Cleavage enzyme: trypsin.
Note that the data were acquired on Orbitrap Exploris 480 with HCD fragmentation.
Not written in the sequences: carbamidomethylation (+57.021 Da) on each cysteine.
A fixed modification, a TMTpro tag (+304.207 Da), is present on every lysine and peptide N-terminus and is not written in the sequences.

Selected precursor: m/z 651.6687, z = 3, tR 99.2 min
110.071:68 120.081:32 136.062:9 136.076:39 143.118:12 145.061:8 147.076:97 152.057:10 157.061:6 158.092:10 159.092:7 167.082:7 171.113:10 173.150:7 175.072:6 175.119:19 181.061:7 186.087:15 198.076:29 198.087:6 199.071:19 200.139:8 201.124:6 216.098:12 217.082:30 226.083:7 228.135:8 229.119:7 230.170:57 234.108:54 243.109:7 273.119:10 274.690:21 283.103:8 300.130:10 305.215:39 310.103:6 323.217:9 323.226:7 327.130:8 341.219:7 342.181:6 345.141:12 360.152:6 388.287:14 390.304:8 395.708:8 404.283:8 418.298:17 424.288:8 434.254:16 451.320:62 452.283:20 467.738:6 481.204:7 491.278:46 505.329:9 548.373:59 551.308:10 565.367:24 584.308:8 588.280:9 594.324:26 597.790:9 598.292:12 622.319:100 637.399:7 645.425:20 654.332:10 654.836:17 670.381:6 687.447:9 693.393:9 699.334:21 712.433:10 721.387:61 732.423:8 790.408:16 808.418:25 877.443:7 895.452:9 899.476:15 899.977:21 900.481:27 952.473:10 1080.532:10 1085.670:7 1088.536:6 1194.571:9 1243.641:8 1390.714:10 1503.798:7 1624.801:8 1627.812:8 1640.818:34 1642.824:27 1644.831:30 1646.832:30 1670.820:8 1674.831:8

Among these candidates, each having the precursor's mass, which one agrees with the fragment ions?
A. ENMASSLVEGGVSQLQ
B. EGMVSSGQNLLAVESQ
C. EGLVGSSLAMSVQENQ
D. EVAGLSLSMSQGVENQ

Chosen: B (EGMVSSGQNLLAVESQ). Counting the matched b and y ions gives 2 for A, 11 for B, 3 for C and 2 for D.

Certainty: 0.99
Interpreted peaks: {"b3": 622.32, "y1": 147.08, "b4": 721.39, "y2": 234.11, "b2": 491.28, "tag ion": 305.22, "y2-NH3": 217.08, "a3": 594.32, "b5": 808.42, "b5-H2O": 790.41, "b1": 434.25, "y2-H2O": 216.10, "y3-H2O": 345.14, "b8": 1080.53, "GQN internal": 300.13, "SGQ internal": 273.12, "b7": 952.47, "a4": 693.39, "b6": 895.45, "b9": 1194.57, "b6-H2O": 877.44, "NLL internal": 341.22, "SSGQ internal": 360.15}